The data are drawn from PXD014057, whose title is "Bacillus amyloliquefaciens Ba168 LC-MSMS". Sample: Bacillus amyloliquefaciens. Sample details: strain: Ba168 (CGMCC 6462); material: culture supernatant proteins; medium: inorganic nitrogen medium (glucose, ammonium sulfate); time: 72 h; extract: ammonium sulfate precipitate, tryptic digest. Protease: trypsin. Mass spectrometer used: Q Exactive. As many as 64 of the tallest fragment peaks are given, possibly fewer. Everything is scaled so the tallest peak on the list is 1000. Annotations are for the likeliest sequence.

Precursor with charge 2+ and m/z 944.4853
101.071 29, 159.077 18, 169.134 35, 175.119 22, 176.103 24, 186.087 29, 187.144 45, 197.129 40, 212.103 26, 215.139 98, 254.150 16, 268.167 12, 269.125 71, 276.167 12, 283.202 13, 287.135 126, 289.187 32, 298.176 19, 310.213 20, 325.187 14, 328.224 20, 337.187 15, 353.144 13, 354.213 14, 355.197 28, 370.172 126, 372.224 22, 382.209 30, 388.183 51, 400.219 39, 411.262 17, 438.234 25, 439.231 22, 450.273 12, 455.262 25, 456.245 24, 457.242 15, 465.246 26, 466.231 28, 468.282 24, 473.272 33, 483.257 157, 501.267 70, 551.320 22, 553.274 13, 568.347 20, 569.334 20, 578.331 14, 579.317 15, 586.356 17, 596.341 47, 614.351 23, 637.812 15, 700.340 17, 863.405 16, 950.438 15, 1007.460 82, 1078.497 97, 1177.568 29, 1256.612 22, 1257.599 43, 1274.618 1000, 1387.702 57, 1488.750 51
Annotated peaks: y1 (175.119); y2 (276.167); y3 (439.231); y4 (553.274); y5 (700.340); y6 (863.405); y7 (950.438); y8 (1007.460); y9 (1078.497); y10 (1177.568); y11 (1274.618); y11^2 (637.812); y12 (1387.702); y13 (1488.750); b2 (215.139); b4 (400.219); b5 (501.267); b6 (614.351); y11-H2O (1256.612); y11-NH3 (1257.599); b2-H2O (197.129); b3-H2O (254.150); b4-H2O (382.209); b5-H2O (483.257); b6-H2O (596.341); a2 (187.144); a4 (372.224); a5 (473.272); a6 (586.356); internal-TG (159.077); internal-GQ (186.087); internal-PVA (268.167); internal-TGQ-H2O (269.125); internal-TGQ (287.135); internal-IPV (310.213); internal-PVAG (325.187); internal-TGQT (388.183); internal-TIPV (411.262); immonium Q (101.071)
Candidates, best first:
1. ITGQTIPVAGSYFNYTR: high
Calculated monoisotopic mass: 1886.9527 Da
Precursor mass error: +1.8 ppm
Cleavages seen: 14 of 16
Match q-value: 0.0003
Precursor neutral mass: 1886.956 Da